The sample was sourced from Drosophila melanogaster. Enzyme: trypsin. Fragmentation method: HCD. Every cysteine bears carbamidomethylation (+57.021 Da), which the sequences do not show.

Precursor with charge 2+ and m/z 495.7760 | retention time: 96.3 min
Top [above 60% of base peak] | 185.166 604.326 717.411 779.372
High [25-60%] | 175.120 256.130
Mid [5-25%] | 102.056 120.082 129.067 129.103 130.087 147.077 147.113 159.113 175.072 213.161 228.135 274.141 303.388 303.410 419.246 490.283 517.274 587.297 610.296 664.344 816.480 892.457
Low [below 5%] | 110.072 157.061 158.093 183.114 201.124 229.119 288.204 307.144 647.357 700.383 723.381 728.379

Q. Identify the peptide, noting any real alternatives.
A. SSVINAMLR
P(correct): 99%

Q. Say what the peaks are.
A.
* 147.08 = a2
* 157.06 = b2-H2O
* 158.09 = y1-NH3
* 175.07 = b2
* 175.12 = y1
* 228.14 = int IN
* 256.13 = b3-H2O
* 274.14 = b3
* 288.20 = y2
* 419.25 = y3
* 490.28 = y4
* 587.30 = y5-NH3
* 604.33 = y5
* 700.38 = y6-NH3
* 717.41 = y6
* 816.48 = y7
Further peaks fit a co-eluting peptide: VIDFNLDR/2 at m/z 496.27, with b2 213.16, y4 517.27, y5 664.34, y6 779.37, y7 892.46